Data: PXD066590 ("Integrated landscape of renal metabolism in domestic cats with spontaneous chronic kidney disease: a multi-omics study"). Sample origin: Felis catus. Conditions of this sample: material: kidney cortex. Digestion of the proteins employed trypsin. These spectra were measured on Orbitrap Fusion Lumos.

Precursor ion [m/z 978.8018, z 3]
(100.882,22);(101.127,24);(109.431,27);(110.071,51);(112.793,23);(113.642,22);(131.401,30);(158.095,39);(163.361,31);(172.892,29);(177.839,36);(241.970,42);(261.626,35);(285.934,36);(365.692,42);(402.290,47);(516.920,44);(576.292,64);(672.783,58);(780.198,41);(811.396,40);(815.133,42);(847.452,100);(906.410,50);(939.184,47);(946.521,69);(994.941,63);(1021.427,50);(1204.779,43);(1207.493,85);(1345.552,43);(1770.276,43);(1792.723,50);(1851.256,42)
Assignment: [+229.1629]-SIM[+15.9949]AAAGVPVVEGYHGEDQSDQC[+57.0215]LR
Probability correct: 90%
Alternative assignments: nothing close
Theoretical neutral mass: 2933.3850 Da
Precursor mass error: -0.5 ppm
Share of listed intensity explained: 42%
Bond coverage: 7 of 24
Observed mass: 2933.384 Da
Order not shown by the fragments: S1-G7, P9-Y14, G16-E17, Q19-D21, Q22-R25
Annotation: immonium H (110.071) | a2+ (402.290) | y4+ (576.292) | y11++ (672.783) | b7+ (847.452) | y7+ (906.410) | b8+ (946.521) | y17++ (994.941) | y8+ (1021.427) | y10+ (1207.493)